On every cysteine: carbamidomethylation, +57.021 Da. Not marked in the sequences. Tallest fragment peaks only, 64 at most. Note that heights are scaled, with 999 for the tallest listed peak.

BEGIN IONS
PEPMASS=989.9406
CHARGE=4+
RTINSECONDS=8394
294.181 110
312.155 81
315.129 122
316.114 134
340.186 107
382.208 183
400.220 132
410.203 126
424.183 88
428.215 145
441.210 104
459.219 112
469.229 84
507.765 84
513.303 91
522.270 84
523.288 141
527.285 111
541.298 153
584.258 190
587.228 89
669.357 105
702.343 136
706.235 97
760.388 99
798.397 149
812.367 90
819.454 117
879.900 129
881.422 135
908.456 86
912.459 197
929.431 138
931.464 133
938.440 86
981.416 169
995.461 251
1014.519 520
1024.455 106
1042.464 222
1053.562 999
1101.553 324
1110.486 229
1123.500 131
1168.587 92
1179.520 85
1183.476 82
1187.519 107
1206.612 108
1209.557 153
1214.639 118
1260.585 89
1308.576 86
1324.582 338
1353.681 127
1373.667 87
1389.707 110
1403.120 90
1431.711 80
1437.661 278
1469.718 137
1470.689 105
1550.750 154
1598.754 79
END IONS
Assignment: QAATSPLEEDIDAEIEEEEVCESDVDPHFQHLFK 0.90
Mods: only the fixed ones
Calculated mass: 3955.7582 Da
Mass error: -6.3 ppm
Matched intensity: 41%
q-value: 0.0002
Stretches of unproven order: Q1-S5, P6-L7, E9-D10, I11-A13, E14-I15, S23-V25, P27-H28, F29-L32, F33-K34
Marked peaks:
294.181: y2
312.155: internal VDP
316.114: internal DAE
340.186: internal PLE
441.210: b5-H2O
459.219: b5
469.229: internal PLEE
527.285: y8^2+
584.258: internal PLEED
669.357: b7
760.388: internal PHFQHL
798.397: b8
819.454: y6
879.900: y14^2+
929.431: y15^2+
1024.455: b10-H2O
1042.464: b10
1053.562: y8
1168.587: y9
1187.519: y19^2+
1308.576: y21^2+
1324.582: b13-NH3
1469.718: y12
1598.754: y13
Probable second peptide in the scan: EAGGILLDVDGGPFDLM[+15.9949]SR, charge 2, m/z 989.48; its peaks: b4 315.129, b5 428.215, y4 522.270, b6 541.298, y7 881.422, y8 938.440, y9 995.461, y10 1110.486, y11 1209.557, y13 1437.661, y14 1550.750

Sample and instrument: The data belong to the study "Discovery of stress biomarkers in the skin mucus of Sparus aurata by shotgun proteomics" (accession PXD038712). The sample under study is from Sparus aurata. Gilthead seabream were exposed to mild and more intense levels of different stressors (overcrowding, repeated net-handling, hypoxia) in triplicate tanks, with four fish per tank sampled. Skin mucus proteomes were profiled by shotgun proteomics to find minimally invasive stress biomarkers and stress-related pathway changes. Experimental condition: material: skin mucus; treatment: hypoxia. For digestion, trypsin was used. Acquisition was done on Q Exactive.